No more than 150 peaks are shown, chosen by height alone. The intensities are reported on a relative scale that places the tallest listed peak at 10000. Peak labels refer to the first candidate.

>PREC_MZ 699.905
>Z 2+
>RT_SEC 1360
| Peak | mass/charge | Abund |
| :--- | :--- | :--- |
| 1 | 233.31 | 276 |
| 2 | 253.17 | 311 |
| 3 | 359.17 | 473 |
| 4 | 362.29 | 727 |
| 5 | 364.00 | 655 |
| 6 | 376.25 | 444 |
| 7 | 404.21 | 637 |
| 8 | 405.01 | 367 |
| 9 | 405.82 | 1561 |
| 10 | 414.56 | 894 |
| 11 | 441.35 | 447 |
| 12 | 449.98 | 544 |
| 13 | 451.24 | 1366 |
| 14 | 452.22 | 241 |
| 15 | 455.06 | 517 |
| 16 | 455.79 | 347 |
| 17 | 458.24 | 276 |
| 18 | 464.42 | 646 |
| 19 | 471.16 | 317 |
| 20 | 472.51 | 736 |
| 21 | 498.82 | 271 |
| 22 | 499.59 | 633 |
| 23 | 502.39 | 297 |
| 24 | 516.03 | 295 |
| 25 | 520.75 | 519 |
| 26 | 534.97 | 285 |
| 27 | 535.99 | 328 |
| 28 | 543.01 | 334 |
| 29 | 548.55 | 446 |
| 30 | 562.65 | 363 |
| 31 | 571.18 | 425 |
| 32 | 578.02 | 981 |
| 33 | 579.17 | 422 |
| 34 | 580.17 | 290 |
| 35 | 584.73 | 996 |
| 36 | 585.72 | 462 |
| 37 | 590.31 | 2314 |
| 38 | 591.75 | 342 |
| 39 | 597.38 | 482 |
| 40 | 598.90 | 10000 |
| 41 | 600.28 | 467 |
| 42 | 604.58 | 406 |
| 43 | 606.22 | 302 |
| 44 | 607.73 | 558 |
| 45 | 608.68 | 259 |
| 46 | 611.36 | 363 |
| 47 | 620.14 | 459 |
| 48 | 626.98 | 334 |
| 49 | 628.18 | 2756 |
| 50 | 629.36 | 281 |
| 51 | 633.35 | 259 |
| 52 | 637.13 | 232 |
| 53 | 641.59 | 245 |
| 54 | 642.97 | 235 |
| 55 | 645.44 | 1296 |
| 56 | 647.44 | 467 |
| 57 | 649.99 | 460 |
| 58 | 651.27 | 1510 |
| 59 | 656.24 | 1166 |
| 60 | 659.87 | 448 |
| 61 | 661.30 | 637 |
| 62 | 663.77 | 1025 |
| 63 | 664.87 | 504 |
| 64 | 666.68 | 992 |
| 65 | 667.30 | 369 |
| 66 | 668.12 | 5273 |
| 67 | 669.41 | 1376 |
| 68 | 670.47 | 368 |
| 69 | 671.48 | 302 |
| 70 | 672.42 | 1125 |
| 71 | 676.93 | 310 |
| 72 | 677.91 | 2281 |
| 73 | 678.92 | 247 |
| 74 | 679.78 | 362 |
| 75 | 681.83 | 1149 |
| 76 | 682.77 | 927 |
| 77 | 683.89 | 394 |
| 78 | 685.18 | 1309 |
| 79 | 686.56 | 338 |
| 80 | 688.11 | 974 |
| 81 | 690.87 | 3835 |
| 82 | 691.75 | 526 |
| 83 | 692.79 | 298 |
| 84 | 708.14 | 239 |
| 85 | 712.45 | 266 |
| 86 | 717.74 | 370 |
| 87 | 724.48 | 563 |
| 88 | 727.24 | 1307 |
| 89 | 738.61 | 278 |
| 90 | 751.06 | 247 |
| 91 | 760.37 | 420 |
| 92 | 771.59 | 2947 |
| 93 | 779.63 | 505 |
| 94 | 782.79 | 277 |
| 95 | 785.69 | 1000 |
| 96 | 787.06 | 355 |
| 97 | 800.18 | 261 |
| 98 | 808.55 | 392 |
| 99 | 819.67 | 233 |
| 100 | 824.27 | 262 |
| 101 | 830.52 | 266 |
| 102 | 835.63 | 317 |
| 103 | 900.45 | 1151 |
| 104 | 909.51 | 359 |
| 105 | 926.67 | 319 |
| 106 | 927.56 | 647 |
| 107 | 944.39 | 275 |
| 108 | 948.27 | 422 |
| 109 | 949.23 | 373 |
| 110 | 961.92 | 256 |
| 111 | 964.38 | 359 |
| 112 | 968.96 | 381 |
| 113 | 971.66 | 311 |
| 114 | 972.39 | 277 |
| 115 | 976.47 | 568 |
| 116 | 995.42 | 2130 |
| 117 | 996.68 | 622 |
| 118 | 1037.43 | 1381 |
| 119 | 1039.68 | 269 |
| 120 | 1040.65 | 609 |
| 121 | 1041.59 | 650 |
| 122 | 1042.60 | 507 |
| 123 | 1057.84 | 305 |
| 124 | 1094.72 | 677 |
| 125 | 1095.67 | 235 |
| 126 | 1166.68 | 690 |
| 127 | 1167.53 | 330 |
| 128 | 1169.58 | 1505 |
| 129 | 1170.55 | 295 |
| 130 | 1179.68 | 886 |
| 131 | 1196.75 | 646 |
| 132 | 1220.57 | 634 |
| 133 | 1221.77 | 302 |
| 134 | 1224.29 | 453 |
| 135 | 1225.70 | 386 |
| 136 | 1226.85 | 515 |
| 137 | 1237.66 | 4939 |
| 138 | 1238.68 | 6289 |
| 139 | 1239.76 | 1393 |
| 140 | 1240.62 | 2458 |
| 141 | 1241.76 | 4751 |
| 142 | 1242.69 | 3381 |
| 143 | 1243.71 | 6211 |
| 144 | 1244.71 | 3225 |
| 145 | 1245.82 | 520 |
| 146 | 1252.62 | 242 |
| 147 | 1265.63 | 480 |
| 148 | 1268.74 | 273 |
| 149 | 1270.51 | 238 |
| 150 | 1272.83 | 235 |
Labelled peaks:
y_3 359.17
y_5 571.18
y_6 672.42
y_7 771.59
y_8 900.45
y_9 1037.43
b_3 628.18
b_4 727.24
b_8^2+ 598.90
b_8-NH3 1179.68
a_2 471.16
a_3 600.28
p-H2O^2+ 690.87
b_3 iso1 629.36
Interpretation: (+304.21)-GHEVTVLRPS 99%
PTMs: a TMTpro tag on the N-terminus
Matched intensity: 20%
Bonds covered: 7 of 9
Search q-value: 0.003
Termini: one end was not made by the enzyme

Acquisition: The analysed material came from Mus musculus. A TMTpro 16-plex reference sample built from liver proteomes of eight genetically divergent mouse strains serves as a standard to measure reporter-ion interference, using peptides carrying strain-specific missense variants. The same mixed standard was injected in triplicate with three acquisition methods (high-resolution MS2, SPS-MS3, real-time-search MS3), each with and without FAIMS ion mobility. Experimental condition: material: liver; mixed channels: liver from 8 mouse strains (129S1/SvImJ, A/J, C57BL/6J, CAST/EiJ, NOD/ShiLtJ, NZO/HlLtJ, PWK/PhJ, WSB/EiJ). Cleavage enzyme: trypsin. Which instrument and fragmentation? Orbitrap Eclipse and CID. Fragment tolerance: 0.5 m/z.